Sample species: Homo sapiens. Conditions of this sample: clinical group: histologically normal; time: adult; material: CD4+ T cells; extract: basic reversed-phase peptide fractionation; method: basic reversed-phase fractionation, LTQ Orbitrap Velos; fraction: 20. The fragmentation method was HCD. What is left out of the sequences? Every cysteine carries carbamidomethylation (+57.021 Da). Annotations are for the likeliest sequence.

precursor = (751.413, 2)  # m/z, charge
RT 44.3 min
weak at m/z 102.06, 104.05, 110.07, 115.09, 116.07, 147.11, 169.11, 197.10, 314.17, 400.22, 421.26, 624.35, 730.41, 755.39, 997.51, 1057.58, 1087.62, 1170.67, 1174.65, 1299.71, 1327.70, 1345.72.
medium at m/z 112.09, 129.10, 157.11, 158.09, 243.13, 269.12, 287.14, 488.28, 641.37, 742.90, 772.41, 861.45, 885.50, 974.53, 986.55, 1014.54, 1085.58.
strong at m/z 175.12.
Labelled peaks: Imm-E (102.06), Imm-M (104.05), Imm-R-NH3 (112.09), y1-H2O (157.11), y1-NH3 (158.09), y1 (175.12), b2-NH3 (197.10), int LE (243.13), y2-NH3 (287.14), int LEA (314.17), y3-NH3 (400.22), y4 (488.28), b6-NH3 (624.35), b6 (641.37), y6 (730.41), prec-NH3++ (742.90), b7-NH3 (755.39), b7 (772.41), y7 (861.45), b8 (885.50), y8 (974.53), a9 (986.55), b9-NH3 (997.51), b9 (1014.54), a10 (1057.58), b10 (1085.58), y9 (1087.62), y10 (1174.65), a12 (1299.71), b12 (1327.70), y12 (1345.72)
Assignment: RGNSIIMLEALER 99%
Elemental formula: C63H112N20O20S | Calculated monoisotopic mass: 1500.8082 Da | Explained intensity: 86% | Measured neutral mass: 1500.811 Da